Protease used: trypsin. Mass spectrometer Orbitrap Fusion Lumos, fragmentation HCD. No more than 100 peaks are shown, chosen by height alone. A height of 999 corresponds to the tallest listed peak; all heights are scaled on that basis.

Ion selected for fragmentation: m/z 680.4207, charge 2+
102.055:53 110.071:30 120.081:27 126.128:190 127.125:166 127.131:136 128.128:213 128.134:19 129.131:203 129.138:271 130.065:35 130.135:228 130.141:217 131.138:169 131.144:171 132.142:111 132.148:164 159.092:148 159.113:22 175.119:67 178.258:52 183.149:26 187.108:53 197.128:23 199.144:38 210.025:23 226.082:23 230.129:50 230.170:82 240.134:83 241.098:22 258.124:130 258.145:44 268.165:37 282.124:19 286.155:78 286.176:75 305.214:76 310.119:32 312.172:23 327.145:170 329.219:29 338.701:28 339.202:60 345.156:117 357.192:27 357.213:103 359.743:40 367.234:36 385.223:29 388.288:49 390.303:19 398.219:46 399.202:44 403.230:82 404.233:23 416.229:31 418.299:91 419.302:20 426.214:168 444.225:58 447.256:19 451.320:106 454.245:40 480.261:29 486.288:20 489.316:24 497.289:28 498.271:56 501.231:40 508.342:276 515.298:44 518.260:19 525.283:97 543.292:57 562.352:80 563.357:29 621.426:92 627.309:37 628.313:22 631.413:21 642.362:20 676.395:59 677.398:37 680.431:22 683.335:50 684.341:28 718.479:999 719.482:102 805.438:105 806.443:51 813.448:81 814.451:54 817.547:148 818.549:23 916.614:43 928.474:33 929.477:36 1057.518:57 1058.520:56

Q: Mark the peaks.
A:
* 451.320 = y1 +K[+304.2071]
* 508.342 = y2 +G
* 621.426 = y3 +L
* 718.479 = y4 +P
* 817.547 = y5 +V
* 916.614 = y6 +V
* 258.124 = b2 +WA
* 345.156 = b3 +S
* 444.225 = b4 +V
* 543.292 = b5 +V
* 642.362 = b6 +V
* 327.145 = b3-H2O
* 426.214 = b4-H2O
* 525.283 = b5-H2O
* 230.129 = a2
* 416.229 = a4
* 515.298 = a5
* 159.113 = internal SV-CO
* 187.108 = internal SV
* 197.128 = internal VP
* 199.144 = internal VV
* 240.134 = internal ASV-H2O
* 258.145 = internal ASV
* 268.165 = internal PLG
* 286.176 = internal SVV
* 357.213 = internal ASVV
* 367.234 = internal VPLG
* 159.092 = immonium W
* 305.214 = whole tag
* 126.128 = tag reporter
* 127.125 = tag reporter
* 127.131 = tag reporter
* 128.128 = tag reporter
* 128.134 = tag reporter
* 129.131 = tag reporter
* 129.138 = tag reporter
* 130.135 = tag reporter
* 130.141 = tag reporter
* 131.138 = tag reporter
* 131.144 = tag reporter
* 132.142 = tag reporter
* 132.148 = tag reporter
* 719.482 = y4 isotope
* 818.549 = y5 isotope

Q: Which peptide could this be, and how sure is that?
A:
#1 WASVVVPLGK[+304.2071] 99%

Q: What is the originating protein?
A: H-2 class I histocompatibility antigen, Q10 alpha chain (H2-Q10, P01898), residues 268 to 277; number of other genes with the same peptide: 26.

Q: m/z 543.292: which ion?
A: The m/z 543.292 peak is b5, meaning the first 5 residues (WASVV), charge 1+.